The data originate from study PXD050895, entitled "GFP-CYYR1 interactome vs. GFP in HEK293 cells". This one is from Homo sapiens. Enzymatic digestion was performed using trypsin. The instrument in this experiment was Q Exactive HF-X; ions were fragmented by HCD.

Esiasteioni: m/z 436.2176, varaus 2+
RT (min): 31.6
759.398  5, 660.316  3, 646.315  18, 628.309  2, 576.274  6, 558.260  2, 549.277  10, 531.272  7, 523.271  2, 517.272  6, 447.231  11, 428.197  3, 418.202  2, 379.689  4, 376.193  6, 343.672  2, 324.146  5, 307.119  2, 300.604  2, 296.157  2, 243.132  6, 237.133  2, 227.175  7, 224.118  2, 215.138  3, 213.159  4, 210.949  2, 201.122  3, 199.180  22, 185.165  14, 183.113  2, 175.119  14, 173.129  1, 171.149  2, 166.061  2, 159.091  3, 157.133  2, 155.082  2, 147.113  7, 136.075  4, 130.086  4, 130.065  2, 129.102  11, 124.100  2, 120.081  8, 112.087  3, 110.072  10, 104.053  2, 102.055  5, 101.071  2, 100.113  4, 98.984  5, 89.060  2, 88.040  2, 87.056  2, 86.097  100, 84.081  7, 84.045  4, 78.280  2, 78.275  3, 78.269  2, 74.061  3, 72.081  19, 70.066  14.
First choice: (pyro)-QALEASNR (prob. 95%)
Calculated monoisotopic mass: 870.4195 Da; Error: +1.3 ppm; Matched intensity: 39%; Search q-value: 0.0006; From protein: Desmoplakin (DSP, P15924); Position in protein: 1790-1797; Protein's organism: Homo sapiens; Neutral mass: 870.421 Da
Peak annotations: 84.05 (a1), 86.10 (Imm-L/I), 87.06 (Imm-N), 101.07 (Imm-Q), 102.06 (Imm-E), 112.09 (Imm-R-NH3), 155.08 (a2), 175.12 (y1), 224.12 (y4++), 296.16 (b3), 376.19 (y3), 447.23 (y4), 558.26 (y5-H2O), 576.27 (y5)